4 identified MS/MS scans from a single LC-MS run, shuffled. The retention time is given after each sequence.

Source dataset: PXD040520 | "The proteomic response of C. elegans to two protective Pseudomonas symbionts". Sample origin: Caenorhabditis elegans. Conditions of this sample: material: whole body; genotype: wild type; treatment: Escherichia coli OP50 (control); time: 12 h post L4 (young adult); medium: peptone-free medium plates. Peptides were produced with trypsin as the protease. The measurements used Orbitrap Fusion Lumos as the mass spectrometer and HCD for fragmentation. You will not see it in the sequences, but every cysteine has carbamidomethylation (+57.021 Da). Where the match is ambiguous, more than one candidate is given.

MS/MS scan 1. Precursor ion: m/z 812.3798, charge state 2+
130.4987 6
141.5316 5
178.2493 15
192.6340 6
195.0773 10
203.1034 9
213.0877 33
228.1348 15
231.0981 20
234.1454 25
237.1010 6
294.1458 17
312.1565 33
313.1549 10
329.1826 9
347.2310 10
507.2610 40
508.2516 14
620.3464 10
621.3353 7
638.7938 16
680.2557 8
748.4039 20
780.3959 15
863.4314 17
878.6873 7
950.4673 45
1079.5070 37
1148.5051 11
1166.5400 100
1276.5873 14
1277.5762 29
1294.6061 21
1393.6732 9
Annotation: 234.1454 [y(2)] | 347.2310 [y(3)] | 507.2610 [y(4)] | 620.3464 [y(5)] | 748.4039 [y(6)] | 863.4314 [y(7)] | 950.4673 [y(8)] | 1079.5070 [y(9)] | 1166.5400 [y(10)] | 1294.6061 [y(11)] | 1393.6732 [y(12)] | 231.0981 [b(2)] | 1276.5873 [y(11)-H2O] | 1277.5762 [y(11)-NH3] | 638.7938 [y(11)-H2O^2] | 213.0877 [b(2)-H2O] | 312.1565 [b(3)-H2O] | 203.1034 [a(2)] | 228.1348 [int VQ] | 329.1826 [int TVQ]
Hits:
* ETVQSESN[Deamidated]QICLSK, 0.98
tR = 67.4 min

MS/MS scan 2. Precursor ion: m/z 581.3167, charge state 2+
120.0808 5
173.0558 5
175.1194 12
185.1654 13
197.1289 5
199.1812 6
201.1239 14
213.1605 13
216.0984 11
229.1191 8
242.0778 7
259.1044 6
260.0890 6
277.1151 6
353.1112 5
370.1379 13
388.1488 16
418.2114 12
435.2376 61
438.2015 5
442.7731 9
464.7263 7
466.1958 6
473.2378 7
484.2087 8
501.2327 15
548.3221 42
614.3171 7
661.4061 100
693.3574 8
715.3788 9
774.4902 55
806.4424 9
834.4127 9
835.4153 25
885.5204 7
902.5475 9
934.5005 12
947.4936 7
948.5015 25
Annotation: 175.1194 [y(1)] | 435.2376 [y(3)] | 548.3221 [y(4)] | 661.4061 [y(5)] | 774.4902 [y(6)] | 902.5475 [y(7)] | 173.0558 [b(2)] | 260.0890 [b(3)] | 388.1488 [b(4)] | 501.2327 [b(5)] | 614.3171 [b(6)] | 418.2114 [y(3)-NH3] | 885.5204 [y(7)-NH3] | 242.0778 [b(3)-H2O] | 370.1379 [b(4)-H2O] | 484.2087 [b(5)-NH3] | 806.4424 [b(8)-H2O] | 473.2378 [a(5)] | 216.0984 [int SQ]
Hits:
* N[Deamidated]GSQIIIPYR, 0.99
tR = 109.5 min

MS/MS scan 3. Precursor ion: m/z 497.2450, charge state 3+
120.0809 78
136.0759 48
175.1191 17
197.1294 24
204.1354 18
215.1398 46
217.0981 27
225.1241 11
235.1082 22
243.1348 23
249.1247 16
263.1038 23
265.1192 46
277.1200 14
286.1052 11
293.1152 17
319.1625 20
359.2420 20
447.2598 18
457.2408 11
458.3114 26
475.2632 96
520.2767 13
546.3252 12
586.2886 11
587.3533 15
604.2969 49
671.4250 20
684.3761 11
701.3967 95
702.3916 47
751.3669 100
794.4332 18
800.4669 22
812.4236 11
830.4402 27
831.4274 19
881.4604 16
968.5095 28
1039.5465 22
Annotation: 204.1354 [y(2)] | 319.1625 [y(3)] | 447.2598 [y(4)] | 546.3252 [y(5)] | 968.5095 [y(9)] | 1039.5465 [y(10)] | 520.2767 [y(10)^2] | 263.1038 [b(2)] | 586.2886 [b(11)^2] | 235.1082 [a(2)] | 120.0809 [imm F]
Hits:
* FDSTASSTFVKN[Deamidated]GK, 0.99
tR = 54.8 min

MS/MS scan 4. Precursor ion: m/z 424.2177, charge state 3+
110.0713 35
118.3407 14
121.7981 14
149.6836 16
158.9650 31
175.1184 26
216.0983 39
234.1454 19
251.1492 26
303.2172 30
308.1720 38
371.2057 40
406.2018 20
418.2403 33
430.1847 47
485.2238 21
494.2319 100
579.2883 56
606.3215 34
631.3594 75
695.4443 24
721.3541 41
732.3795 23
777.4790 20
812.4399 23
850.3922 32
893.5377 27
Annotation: 303.2172 [y(2)] | 418.2403 [y(3)] | 606.3215 [y(5)] | 721.3541 [y(6)] | 850.3922 [y(7)] | 494.2319 [y(8)^2] | 579.2883 [y(10)^2] | 251.1492 [y(4)-H2O^2] | 485.2238 [y(8)-H2O^2] | 308.1720 [int GIH] | 110.0713 [imm H]
Hits:
* LGIHEDSTN[Deamidated]RK, 0.95
tR = 23.5 min